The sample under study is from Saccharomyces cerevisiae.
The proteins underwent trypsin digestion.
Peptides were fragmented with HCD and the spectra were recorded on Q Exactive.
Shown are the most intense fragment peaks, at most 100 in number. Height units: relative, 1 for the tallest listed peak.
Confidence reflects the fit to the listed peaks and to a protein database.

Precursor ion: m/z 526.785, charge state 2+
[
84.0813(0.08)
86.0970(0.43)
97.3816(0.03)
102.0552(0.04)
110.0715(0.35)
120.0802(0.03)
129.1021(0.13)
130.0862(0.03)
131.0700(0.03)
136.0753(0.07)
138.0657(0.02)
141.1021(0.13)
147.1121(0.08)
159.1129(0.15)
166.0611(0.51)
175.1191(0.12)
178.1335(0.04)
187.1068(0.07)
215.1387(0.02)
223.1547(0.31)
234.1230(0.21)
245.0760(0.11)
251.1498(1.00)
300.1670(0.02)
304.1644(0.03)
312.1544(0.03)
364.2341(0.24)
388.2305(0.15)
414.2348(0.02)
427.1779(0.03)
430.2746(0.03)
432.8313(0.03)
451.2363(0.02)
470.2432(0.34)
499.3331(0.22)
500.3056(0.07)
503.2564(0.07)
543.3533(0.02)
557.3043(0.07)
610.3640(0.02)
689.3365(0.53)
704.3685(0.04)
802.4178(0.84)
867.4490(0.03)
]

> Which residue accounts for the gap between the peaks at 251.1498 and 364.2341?
A difference of 113.0843 is observed; it matches leucine or isoleucine (L/I), residue mass 113.0841.

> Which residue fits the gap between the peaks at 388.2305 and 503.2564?
Here the gap is 115.0259, a match for aspartate (D) with its residue mass of 115.0269.

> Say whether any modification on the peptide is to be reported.
No.

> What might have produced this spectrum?
IHLWDVNR [99%]

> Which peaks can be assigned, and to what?
86.0970 = imm L/I, 110.0715 = imm H, 175.1191 = y1, 223.1547 = a2, 251.1498 = b2, 364.2341 = b3, 388.2305 = y3, 470.2432 = y7 2+, 503.2564 = y4, 689.3365 = y5, 802.4178 = y6

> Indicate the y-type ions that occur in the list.
y1, y3, y4, y5, y6 and y7.

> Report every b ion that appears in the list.
b2 and b3.

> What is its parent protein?
Protein SOF1 (SOF1, P33750), residues 201 to 208.

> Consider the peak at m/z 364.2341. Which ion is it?
That peak, m/z 364.2341, is b3: the first 3 residues (IHL), charge 1+.